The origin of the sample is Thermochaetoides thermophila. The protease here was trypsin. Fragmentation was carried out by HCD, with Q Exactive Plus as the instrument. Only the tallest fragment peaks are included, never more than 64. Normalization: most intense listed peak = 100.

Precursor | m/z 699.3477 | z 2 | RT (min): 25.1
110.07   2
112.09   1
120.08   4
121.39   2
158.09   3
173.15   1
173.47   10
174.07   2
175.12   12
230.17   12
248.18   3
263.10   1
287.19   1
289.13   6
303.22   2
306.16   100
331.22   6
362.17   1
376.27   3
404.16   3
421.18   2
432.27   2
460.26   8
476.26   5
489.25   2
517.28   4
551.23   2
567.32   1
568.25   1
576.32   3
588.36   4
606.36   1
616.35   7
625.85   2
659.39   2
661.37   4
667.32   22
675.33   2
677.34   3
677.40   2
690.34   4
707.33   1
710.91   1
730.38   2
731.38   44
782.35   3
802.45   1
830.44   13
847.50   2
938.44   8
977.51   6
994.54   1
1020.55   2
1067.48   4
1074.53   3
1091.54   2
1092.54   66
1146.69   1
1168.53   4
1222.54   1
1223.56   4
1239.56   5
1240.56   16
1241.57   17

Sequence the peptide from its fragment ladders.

The neutral mass of the precursor (m/z 699.3477, 2+) is 1396.681 Da.

The y series is read from the C-terminus and starts from water plus a proton (19.018):
y1 175.12: +156.10 = R
y2 306.16: +131.04 = M
y3 421.18: +115.02 = D
y4 568.25: +147.07 = F
y5 667.32: +99.07 = V
y6 782.35: +115.03 = D
y? 938.44: +156.09 = a gap consistent with R, or G + V
y? 1067.48: +129.04 = E
From the last y ion up to MH+: 330.21 = T with the terminal +229.16

Start at 1.007 (a proton) and follow the b series from the N-terminus:
b1 331.22: +330.21 = T with the terminal +229.16
b2 460.26: +129.04 = E
b3 517.28: +57.02 = G
b4 616.35: +99.07 = V
b5 731.38: +115.03 = D
b6 830.44: +99.06 = V
b7 977.51: +147.07 = F
b8 1092.54: +115.03 = D
The last b ion falls 287.14 short of MH+ minus water, which corresponds to a gap consistent with M + R, or T + W

The matched sequence, (tmt)-TEGVDVFDMR, has a theoretical mass of 1396.686 Da.

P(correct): 99%
Assigned peaks: imm R-NH3 = 112.09 | imm F = 120.08 | y(1)-NH3+ = 158.09 | y(1)+ = 175.12 | cleaved tag = 230.17 | int. FD = 263.10 | y(2)-NH3+ = 289.13 | a(1)+ = 303.22 | y(2)+ = 306.16 | b(1)+ = 331.22 | int. DVF = 362.17 | y(3)-NH3+ = 404.16 | y(3)+ = 421.18 | a(2)+ = 432.27 | b(2)+ = 460.26 | b(3)+ = 517.28 | y(4)-NH3+ = 551.23 | y(4)+ = 568.25 | a(4)+ = 588.36 | b(4)+ = 616.35 | y(5)+ = 667.32 | precursor-H2O++ = 690.34 | b(5)+ = 731.38 | y(6)+ = 782.35 | a(6)+ = 802.45 | b(6)+ = 830.44 | y(8)+ = 938.44 | b(7)+ = 977.51 | y(9)+ = 1067.48 | b(8)-H2O+ = 1074.53 | b(8)+ = 1092.54